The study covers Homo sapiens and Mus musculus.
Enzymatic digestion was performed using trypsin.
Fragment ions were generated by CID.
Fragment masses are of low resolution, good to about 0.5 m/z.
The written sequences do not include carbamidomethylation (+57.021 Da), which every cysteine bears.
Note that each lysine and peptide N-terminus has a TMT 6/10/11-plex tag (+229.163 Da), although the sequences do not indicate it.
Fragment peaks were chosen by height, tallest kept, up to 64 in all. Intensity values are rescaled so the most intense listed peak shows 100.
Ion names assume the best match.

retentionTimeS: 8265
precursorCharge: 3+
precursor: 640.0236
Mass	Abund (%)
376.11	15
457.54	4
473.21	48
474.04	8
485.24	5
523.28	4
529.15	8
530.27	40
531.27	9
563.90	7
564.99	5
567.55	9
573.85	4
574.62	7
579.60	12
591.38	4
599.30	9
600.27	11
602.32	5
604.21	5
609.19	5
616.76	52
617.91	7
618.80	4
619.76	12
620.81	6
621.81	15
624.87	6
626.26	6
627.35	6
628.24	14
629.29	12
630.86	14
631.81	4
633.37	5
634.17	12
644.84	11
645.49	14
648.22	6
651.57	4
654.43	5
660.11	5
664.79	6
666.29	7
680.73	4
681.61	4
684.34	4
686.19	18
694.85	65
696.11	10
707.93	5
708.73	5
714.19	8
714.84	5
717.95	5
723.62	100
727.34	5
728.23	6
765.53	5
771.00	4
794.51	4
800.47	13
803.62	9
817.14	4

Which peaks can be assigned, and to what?
376.11 -> y1 +K, 473.21 -> y2 +P, 530.27 -> y3 +G, 629.29 -> y4 +V, 485.24 -> b3 +ALA, 616.76 -> b9++, 645.49 -> b10++ +G, 694.85 -> b11++ +V, 723.62 -> b12++ +G, 800.47 -> y13-H2O++, 634.17 -> parent-H2O+++, 474.04 -> y2 iso1, 531.27 -> y3 iso1

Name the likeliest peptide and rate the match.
{"ALALDCEMVGVGPK": "confident, 99%"}

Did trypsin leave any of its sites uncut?
No.

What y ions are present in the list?
y1, y2, y3 and y4.

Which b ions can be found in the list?
b3, b9, b10, b11 and b12.